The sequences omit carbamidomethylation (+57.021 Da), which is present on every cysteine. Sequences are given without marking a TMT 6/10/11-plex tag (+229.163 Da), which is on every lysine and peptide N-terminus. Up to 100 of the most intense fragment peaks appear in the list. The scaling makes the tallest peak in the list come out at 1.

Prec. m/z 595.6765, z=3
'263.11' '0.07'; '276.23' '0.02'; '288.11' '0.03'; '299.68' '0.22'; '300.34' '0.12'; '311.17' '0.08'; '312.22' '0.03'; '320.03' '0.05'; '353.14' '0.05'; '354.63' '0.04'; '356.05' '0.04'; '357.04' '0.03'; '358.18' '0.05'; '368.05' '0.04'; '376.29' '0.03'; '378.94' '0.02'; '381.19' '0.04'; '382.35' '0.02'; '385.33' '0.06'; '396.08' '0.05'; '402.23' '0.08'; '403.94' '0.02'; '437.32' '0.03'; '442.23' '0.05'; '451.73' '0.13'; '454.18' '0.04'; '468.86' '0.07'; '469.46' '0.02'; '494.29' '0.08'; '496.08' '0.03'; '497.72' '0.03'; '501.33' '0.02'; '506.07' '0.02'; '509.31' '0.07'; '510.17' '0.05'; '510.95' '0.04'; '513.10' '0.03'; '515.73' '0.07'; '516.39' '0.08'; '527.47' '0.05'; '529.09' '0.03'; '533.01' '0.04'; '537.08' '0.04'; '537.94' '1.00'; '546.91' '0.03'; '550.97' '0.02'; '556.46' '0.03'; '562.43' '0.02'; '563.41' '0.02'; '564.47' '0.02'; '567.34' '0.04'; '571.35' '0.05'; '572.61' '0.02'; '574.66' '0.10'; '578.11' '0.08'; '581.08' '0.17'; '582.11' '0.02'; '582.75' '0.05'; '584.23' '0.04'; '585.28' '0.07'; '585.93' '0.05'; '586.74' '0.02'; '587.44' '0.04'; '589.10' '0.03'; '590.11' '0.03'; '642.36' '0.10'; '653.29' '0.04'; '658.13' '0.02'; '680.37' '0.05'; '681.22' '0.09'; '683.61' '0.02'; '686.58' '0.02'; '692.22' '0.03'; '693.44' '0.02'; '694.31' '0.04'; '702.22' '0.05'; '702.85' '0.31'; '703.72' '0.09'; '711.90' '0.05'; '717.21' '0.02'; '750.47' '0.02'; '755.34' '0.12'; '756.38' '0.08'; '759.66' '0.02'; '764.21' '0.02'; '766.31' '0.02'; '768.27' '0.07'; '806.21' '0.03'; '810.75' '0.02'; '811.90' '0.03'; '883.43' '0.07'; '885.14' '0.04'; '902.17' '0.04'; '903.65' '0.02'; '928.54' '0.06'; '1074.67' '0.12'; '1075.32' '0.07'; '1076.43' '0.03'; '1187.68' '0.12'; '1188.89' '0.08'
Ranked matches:
1) ALLDIM(ox)DGLPVNIR, probability 0.50
2) AILDIM(ox)DGLPVNIR, probability 0.50
Mass alone cannot separate the I and L versions.
Annotated peaks (top candidate): 288.11 (y2), 402.23 (y3), 501.33 (y4), 299.68 (y5^2), 883.43 (y8), 442.23 (y8^2), 515.73 (y9^2), 642.36 (b4), 755.34 (b5), 451.73 (b6^2), 1074.67 (b8), 537.94 (b8^2), 1187.68 (b9)

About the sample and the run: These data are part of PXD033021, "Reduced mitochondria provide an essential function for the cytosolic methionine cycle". Sample source (organism): Paratrimastix pyriformis. Conditions of this sample: material: cells; tmt channels: differential centrifugation subcellular fractions (LOPIT). enzyme=trypsin. Note that the data were acquired on Orbitrap Fusion with CID fragmentation. Fragment tolerance: 0.5 m/z.